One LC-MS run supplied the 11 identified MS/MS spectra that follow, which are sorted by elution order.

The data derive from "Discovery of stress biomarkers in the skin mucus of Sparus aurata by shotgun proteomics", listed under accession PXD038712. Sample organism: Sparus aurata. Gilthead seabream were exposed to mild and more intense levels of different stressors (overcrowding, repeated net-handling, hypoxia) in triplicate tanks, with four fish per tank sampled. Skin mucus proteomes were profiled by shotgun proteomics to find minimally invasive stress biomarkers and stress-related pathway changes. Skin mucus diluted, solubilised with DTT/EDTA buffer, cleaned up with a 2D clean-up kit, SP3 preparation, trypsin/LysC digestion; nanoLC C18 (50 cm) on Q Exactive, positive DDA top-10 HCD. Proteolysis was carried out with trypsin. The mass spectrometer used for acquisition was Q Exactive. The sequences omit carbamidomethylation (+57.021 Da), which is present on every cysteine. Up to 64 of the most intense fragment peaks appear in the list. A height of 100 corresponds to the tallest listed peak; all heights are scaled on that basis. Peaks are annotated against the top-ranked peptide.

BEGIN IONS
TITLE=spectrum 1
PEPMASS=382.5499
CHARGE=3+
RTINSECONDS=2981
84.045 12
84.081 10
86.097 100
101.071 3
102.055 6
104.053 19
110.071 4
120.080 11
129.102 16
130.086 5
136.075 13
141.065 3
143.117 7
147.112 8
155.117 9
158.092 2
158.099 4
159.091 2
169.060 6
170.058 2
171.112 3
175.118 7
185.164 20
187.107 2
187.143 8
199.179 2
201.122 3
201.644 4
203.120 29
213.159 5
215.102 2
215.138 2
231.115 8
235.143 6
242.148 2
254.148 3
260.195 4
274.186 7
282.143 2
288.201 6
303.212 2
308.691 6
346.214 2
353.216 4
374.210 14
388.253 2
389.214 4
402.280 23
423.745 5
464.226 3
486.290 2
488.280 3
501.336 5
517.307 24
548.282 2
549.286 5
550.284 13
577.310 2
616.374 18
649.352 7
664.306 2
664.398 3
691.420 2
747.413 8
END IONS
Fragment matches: 147.112: y1 +K; 303.212: y2 +R; 402.280: y3 +V; 201.644: y3(2+); 517.307: y4 +D; 616.374: y5 +V; 308.691: y5(2+); 747.413: y6 +M; 374.210: y6(2+); 423.745: y7(2+) +V; 129.102: y1-18; 130.086: y1-17; 169.060: b2-18; 282.143: b3-18; 102.055: a1; 143.117: int GL-28; 171.112: int GL; 185.164: int LV-28; 187.107: int VD-28; 203.120: int VM-28; 213.159: int LV; 215.102: int VD; 231.115: int VM; 84.045: imm E-18; 84.081: imm K-17; 86.097: imm L/I; 104.053: imm M
Best hit: EGLVMVDVRK
Confidence: 0.99
Theoretical neutral mass: 1144.6274 Da
Cleavages seen: 7 of 9

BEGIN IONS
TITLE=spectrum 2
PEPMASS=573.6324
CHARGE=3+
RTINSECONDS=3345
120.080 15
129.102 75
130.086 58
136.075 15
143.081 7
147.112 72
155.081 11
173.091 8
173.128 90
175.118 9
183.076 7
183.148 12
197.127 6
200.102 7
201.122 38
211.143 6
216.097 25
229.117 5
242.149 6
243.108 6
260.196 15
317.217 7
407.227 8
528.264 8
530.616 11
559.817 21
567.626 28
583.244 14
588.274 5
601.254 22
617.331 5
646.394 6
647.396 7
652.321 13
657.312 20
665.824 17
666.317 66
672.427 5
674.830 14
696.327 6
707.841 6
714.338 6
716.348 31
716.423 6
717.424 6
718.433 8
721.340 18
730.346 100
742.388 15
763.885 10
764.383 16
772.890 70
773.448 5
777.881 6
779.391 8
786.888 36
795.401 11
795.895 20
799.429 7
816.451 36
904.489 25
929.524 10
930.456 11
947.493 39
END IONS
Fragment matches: 147.112: y1 +K; 260.196: y2 +L; 559.817: y9(2+); 617.331: y10(2+) +D; 530.616: y13(3+) +AER; 601.254: b5; 714.338: b6 +L; 528.264: b9(2+) +QGR; 666.317: b11(2+) +FE; 730.346: b12(2+) +Q; 786.888: b13(2+) +L; 129.102: y1-18; 130.086: y1-17; 183.076: b2-18; 583.244: b5-18; 696.327: b6-18; 657.312: b11-18(2+); 721.340: b12-18(2+); 777.881: b13-18(2+); 173.091: a2; 567.626: prec-18(3+); 201.122: int DL-28; 229.117: int DL; 242.149: int LQ; 120.080: imm F
Best hit: EAERDLQGRFEQLK
Confidence: 0.99
Theoretical neutral mass: 1717.8747 Da
Cleavages seen: 8 of 13

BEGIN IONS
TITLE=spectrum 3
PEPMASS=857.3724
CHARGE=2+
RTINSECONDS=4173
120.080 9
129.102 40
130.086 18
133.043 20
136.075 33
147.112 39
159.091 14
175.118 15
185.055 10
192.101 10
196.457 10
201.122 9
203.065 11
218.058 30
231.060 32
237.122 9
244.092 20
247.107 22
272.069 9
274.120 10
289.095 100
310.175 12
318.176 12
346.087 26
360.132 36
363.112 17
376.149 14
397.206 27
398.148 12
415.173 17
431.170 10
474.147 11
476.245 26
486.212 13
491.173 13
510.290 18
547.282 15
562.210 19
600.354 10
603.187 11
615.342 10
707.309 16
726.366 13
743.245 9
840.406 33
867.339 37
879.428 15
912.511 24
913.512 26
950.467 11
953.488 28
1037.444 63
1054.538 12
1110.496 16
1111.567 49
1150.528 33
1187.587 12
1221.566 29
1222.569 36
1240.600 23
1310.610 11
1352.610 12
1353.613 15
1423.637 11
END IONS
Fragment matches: 147.112: y1 +K; 310.175: y2 +Y; 397.206: y3 +S; 510.290: y4 +L; 726.366: y6 +SE; 840.406: y7 +N; 953.488: y8 +I; 1054.538: y9 +T; 1111.567: y10 +G; 1240.600: y11 +E; 231.060: b2 +DD; 346.087: b3 +D; 474.147: b4 +Q; 603.187: b5 +E; 129.102: y1-18; 130.086: y1-17; 547.282: y10-18(2+); 743.245: b7-18; 203.065: a2; 136.075: imm Y
Best hit: DDDQEGTINSELSYK
Confidence: 0.99
Theoretical neutral mass: 1712.7377 Da
Cleavages seen: 12 of 14

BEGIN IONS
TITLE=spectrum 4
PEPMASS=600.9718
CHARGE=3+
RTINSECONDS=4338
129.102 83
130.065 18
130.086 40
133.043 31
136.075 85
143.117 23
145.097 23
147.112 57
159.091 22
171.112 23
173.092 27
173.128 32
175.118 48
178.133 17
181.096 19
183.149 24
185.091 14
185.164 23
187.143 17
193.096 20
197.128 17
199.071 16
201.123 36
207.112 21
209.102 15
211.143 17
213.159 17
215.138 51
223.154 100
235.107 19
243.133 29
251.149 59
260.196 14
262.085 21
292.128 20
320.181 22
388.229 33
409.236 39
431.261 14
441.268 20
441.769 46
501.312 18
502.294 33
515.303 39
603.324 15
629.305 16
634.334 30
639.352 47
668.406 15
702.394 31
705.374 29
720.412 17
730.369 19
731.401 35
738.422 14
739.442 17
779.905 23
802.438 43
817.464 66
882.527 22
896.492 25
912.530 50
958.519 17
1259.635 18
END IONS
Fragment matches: 147.112: y1 +K; 431.261: y4 +GQV; 502.294: y5 +A; 639.352: y6 +H; 320.181: y6(2+); 738.422: y7 +V; 896.492: y9 +SA; 1259.635: y12 +SFE; 251.149: b2 +HI; 629.305: b5 +YQS; 129.102: y1-18; 130.086: y1-17; 223.154: a2; 136.075: imm Y
Best hit: HIYQSFESAVHAGQVK
Confidence: 0.99
Theoretical neutral mass: 1799.8955 Da
Cleavages seen: 9 of 15
Further peaks fit a co-eluting peptide: VTQNNDACVAETLAAAR [z=3] - 175.118: y1; 201.123: b2; 388.229: y4; 501.312: y5; 731.401: y7; 802.438: y8

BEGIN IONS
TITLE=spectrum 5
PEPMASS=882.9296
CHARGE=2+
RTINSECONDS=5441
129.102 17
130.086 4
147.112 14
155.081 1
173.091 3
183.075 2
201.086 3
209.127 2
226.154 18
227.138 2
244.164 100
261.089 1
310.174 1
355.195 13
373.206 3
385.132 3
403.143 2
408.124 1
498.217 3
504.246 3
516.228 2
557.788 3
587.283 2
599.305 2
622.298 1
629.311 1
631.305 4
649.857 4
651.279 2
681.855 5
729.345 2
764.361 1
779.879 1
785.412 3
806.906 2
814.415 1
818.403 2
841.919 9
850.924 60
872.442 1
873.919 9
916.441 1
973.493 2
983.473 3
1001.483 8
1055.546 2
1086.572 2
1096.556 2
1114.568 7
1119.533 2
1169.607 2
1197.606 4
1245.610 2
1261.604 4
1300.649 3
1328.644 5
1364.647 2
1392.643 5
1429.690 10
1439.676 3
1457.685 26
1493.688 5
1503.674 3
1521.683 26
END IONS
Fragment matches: 147.112: y1 +K; 244.164: y2 +P; 373.206: y3 +E; 504.246: y4 +M; 651.279: y5 +M[+15.9949]; 764.361: y6 +L; 681.855: y11(2+); 818.403: y14(2+) +ASD; 201.086: b2 +EA; 403.143: b4 +SD; 516.228: b5 +L; 629.311: b6 +L; 785.412: b7 +R; 872.442: b8 +S; 1001.483: b9 +E; 1114.568: b10 +L; 557.788: b10(2+); 1261.604: b11 +M[+15.9949]; 631.305: b11(2+); 1392.643: b12 +M; 1521.683: b13 +E; 129.102: y1-18; 130.086: y1-17; 226.154: y2-18; 227.138: y2-17; 355.195: y3-18; 587.283: y5-64; 916.441: y8-64; 649.857: y11-64(2+); 183.075: b2-18; 385.132: b4-18; 498.217: b5-18; 983.473: b9-18; 1096.556: b10-18; 1197.606: b11-64; 622.298: b11-18(2+); 1328.644: b12-64; 1457.685: b13-64; 1503.674: b13-18; 173.091: a2; 973.493: a9; 1086.572: a10; 1364.647: a12; 1493.688: a13; 850.924: prec-64(2+); 873.919: prec-18(2+); 261.089: int ME; 408.124: int M[+15.9949]ME
Best hit: EASDLLRSELM[+15.9949]MEPK
Confidence: 0.99
Theoretical neutral mass: 1763.8434 Da
Cleavages seen: 13 of 14

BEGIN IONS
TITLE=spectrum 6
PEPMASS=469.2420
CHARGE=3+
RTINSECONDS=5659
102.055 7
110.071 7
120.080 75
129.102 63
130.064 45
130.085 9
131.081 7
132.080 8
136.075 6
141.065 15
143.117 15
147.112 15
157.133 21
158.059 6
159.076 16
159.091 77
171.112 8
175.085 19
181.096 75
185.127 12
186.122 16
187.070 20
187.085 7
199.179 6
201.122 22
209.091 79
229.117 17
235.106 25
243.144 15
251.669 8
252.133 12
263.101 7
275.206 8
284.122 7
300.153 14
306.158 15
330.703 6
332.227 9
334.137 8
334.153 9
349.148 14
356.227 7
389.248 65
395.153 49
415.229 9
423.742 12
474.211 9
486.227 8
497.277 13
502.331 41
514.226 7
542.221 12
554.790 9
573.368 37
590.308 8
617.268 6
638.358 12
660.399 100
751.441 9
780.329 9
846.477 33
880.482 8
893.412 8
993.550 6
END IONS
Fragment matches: 147.112: y1 +K; 275.206: y2 +K; 332.227: y3 +G; 389.248: y4 +G; 502.331: y5 +L; 251.669: y5(2+); 573.368: y6 +A; 660.399: y7 +S; 330.703: y7(2+); 846.477: y8 +W; 423.742: y8(2+); 993.550: y9 +F; 497.277: y9(2+); 554.790: y10(2+) +D; 590.308: y11(2+) +A; 129.102: y1-18; 130.085: y1-17; 415.229: y8-17(2+); 209.091: b2-18; 395.153: b4-18; 542.221: b5-18; 102.055: a1; 131.081: int SA-28; 141.065: int SA-18; 143.117: int LG-28; 157.133: int AL-28; 159.076: int SA; 171.112: int LG; 185.127: int AL; 186.122: int GK; 187.070: int AD; 235.106: int DF-28; 243.144: int GGK; 263.101: int DF; 284.122: int PAD; 306.158: int FW-28; 334.137: int ADF; 334.153: int FW; 356.227: int LGGK; 617.268: int PADFW; 120.080: imm F; 159.091: imm W
Best hit: EPADFWSALGGKK
Confidence: 0.99
Theoretical neutral mass: 1404.7038 Da
Cleavages seen: 11 of 12

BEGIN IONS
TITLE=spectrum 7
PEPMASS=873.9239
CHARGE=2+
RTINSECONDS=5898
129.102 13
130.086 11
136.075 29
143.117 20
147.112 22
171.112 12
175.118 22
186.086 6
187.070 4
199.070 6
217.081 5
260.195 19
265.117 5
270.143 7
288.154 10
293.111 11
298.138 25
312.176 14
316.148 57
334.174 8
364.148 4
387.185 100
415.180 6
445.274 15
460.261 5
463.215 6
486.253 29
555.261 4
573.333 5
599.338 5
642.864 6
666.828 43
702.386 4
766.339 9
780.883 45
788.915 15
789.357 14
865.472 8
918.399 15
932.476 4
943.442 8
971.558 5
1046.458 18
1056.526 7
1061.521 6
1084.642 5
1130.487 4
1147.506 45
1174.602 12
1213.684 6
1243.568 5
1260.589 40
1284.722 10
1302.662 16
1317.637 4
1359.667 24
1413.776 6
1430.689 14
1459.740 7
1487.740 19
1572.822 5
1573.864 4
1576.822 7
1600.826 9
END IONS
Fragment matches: 175.118: y1 +R; 460.261: y3 +RE; 702.386: y5 +LE; 666.828: y10(2+); 780.883: y12(2+) +LD; 187.070: b2 +AD; 415.180: b4 +LD; 943.442: y7-17; 1056.526: y8-17; 387.185: a4
Best hit: ADLDMQLEELERER
Confidence: 0.90
Theoretical neutral mass: 1745.8254 Da
Cleavages seen: 5 of 13
Further peaks fit a co-eluting peptide: AVYEAELRELQGQIK [z=2] - 147.112: y1; 171.112: b2; 260.195: y2; 334.174: b3; 445.274: y4; 463.215: b4; 573.333: y5; 932.476: b8; 971.558: y8; 1061.521: b9; 1084.642: y9; 1174.602: b10; 1213.684: y10; 1284.722: y11; 1302.662: b11; 1487.740: b13; 1576.822: y13; 1600.826: b14

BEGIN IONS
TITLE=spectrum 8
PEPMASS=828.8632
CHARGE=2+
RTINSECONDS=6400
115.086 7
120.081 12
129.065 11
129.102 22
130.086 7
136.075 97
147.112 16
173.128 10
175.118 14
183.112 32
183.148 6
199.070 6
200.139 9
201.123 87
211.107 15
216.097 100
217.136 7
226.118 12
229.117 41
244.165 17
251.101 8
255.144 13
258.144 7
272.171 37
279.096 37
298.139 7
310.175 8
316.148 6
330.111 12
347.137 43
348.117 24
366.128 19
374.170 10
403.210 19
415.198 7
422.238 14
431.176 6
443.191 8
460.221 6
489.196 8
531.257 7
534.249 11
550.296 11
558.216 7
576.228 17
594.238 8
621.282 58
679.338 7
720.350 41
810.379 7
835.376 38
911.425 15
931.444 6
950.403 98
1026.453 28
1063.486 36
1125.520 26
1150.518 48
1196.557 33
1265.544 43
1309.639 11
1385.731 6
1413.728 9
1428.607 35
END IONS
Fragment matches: 175.118: y1 +R; 272.171: y2 +P; 403.210: y3 +M; 534.249: y4 +M; 621.282: y5 +S; 720.350: y6 +V; 835.376: y7 +D; 950.403: y8 +D; 1063.486: y9 +I; 1150.518: y10 +S; 1265.544: y11 +D; 1428.607: y12 +Y; 229.117: b2 +EV; 594.238: b5 +YDS; 255.144: y2-17; 211.107: b2-18; 374.170: b3-18; 489.196: b4-18; 576.228: b5-18; 201.123: a2; 251.101: int YD-28; 279.096: int YD; 298.139: int DSI-18; 316.148: int DSI; 348.117: int YDS-18; 366.128: int YDS; 431.176: int DSID; 136.075: imm Y
Best hit: EVYDSIDDVSMMPR
Confidence: 0.99
Theoretical neutral mass: 1655.7171 Da
Cleavages seen: 12 of 13
Further peaks fit a co-eluting peptide: TNMLAVDTMEQFQK [z=2] - 147.112: y1; 216.097: b2; 347.137: b3; 422.238: y3; 460.221: b4; 531.257: b5; 550.296: y4; 679.338: y5; 810.379: y6; 911.425: y7; 1026.453: y8; 1125.520: y9; 1196.557: y10; 1309.639: y11

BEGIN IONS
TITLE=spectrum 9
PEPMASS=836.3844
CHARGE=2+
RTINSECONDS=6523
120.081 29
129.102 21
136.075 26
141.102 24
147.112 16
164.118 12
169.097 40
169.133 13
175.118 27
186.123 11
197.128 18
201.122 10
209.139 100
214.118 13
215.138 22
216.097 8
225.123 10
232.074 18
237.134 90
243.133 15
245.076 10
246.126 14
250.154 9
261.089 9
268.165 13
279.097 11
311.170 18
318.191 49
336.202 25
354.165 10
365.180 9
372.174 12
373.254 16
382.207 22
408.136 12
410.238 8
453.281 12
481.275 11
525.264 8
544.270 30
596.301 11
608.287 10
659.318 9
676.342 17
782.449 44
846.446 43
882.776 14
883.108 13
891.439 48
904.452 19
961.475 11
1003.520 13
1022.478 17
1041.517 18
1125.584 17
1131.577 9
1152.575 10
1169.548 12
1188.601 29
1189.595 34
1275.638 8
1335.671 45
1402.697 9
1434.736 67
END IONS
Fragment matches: 147.112: y1 +K; 608.287: y6; 891.439: y9 +PSV; 1022.478: y10 +M; 1169.548: y11 +F; 243.133: b2 +EL; 372.174: b3 +E; 129.102: y1-18; 225.123: b2-18; 354.165: b3-18; 215.138: a2; 120.081: imm F
Best hit: ELEMFMPSVSGSETK
Confidence: 0.90
Theoretical neutral mass: 1670.7532 Da
Cleavages seen: 7 of 14

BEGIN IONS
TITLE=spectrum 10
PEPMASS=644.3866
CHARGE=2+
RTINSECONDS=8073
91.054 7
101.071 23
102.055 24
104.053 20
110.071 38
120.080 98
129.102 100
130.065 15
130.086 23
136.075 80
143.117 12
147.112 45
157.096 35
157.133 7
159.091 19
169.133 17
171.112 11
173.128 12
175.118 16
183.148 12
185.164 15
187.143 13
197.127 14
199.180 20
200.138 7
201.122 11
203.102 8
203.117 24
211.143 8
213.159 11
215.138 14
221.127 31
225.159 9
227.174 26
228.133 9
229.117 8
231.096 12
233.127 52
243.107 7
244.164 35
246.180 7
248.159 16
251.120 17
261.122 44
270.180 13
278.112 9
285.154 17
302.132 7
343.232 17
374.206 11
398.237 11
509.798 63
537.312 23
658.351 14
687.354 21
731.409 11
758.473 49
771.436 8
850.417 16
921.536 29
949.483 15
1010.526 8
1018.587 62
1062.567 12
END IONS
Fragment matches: 147.112: y1 +K; 248.159: y2 +T; 758.473: y7; 921.536: y8 +Y; 1018.587: y9 +P; 509.798: y9(2+); 157.096: b2 +GV; 270.180: b3 +L; 130.086: y1-17; 343.232: y3-18; 129.102: a2; 285.154: int IGN; 374.206: int LPY; 398.237: int IGNL; 658.351: int PYIGNL; 136.075: imm Y
Best hit: GVLPYIGNLITK
Confidence: 0.99
Theoretical neutral mass: 1286.7598 Da
Cleavages seen: 6 of 11

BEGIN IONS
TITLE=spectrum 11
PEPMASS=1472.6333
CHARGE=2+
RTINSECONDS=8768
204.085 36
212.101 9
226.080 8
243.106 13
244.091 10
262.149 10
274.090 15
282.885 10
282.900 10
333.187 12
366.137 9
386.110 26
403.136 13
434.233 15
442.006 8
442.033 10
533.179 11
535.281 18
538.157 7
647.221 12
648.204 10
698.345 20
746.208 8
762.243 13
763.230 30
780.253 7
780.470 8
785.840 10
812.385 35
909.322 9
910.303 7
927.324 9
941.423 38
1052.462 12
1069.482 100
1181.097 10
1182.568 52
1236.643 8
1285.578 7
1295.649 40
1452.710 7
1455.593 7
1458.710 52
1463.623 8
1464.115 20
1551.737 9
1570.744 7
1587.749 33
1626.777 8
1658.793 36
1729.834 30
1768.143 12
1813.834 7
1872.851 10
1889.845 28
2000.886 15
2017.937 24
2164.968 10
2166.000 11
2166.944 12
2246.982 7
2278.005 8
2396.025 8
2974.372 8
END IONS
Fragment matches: 262.149: y2 +SR; 333.187: y3 +A; 434.233: y4 +T; 535.281: y5 +T; 698.345: y6 +Y; 812.385: y7 +N; 941.423: y8 +E; 1069.482: y9 +Q; 1182.568: y10 +I; 1295.649: y11 +L; 1458.710: y12 +Y; 1587.749: y13 +E; 1658.793: y14 +A; 1729.834: y15 +A; 1889.845: y16 +C; 2017.937: y17 +Q; 2164.968: y18 +F; 243.106: b2 +QN; 403.136: b3 +C; 780.253: b6 +FDD; 927.324: b7 +F; 1052.462: y9-17; 1570.744: y13-17; 1872.851: y16-17; 2000.886: y17-17; 226.080: b2-17; 386.110: b3-17; 533.179: b4-17; 647.221: b5-18; 648.204: b5-17; 762.243: b6-18; 763.230: b6-17; 909.322: b7-18; 910.303: b7-17; 1463.623: prec-18(2+); 1464.115: prec-17(2+); 244.091: int EN; 538.157: int CFDD
Best hit: QNCFDDFQCAAEYLIQENYTTASR
Confidence: 0.99
Theoretical neutral mass: 2943.2440 Da
Cleavages seen: 19 of 23